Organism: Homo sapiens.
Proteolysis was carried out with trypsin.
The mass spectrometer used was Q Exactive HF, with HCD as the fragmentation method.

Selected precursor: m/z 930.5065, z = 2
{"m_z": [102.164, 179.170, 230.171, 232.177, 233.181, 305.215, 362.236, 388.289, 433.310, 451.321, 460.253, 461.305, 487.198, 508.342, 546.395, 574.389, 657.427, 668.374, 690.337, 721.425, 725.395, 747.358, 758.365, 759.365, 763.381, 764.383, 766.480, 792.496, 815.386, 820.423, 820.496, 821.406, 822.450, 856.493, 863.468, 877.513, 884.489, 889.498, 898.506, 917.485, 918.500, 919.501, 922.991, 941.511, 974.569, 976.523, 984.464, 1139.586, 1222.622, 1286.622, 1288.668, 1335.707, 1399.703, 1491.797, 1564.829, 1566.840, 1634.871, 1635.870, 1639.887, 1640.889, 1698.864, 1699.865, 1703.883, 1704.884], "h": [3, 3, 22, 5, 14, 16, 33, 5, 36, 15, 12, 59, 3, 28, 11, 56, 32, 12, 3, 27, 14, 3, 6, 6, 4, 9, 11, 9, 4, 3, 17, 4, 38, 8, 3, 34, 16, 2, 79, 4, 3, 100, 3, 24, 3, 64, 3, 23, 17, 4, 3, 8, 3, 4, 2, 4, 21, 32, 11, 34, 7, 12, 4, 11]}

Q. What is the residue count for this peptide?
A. Residues: 12.

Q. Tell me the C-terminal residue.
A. Residue: lysine (K).

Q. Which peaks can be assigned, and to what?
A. 451.321 [y1 +K[TMTpro]]; 508.342 [y2 +G]; 668.374 [y3 +C[Carbamidomethyl]]; 725.395 [y4 +G]; 822.450 [y5 +P]; 919.501 [y6 +P]; 460.253 [y6++]; 976.523 [y7 +G]; 1139.586 [y8 +Y]; 1286.622 [y9 +M[Oxidation]]; 1399.703 [y10 +L]; 362.236 [b1 +[TMTpro]-G]; 461.305 [b2 +V]; 574.389 [b3 +L]; 721.425 [b4 +M[Oxidation]]; 884.489 [b5 +Y]; 941.511 [b6 +G]; 1222.622 [y9-CH4SO]; 1335.707 [y10-CH4SO]; 657.427 [b4-CH4SO]; 820.496 [b5-CH4SO]; 877.513 [b6-CH4SO]; 974.569 [b7-CH4SO]; 1288.668 [b10-CH4SO]; 433.310 [a2]; 546.395 [a3]; 856.493 [a5]; 898.506 [prec-CH4SO++]; 305.215 [intact tag]

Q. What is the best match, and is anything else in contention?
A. [TMTpro]-GVLM[Oxidation]YGPPGC[Carbamidomethyl]GK[TMTpro]
Est. probability: 99%

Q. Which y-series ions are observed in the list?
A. y1, y2, y3, y4, y5, y6, y7, y8, y9 and y10.

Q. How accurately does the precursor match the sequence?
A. Calc. m/z 930.5038, error +2.9 ppm.

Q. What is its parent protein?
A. 26S proteasome regulatory subunit 6B (PSMC4, P43686), residues 201 to 212.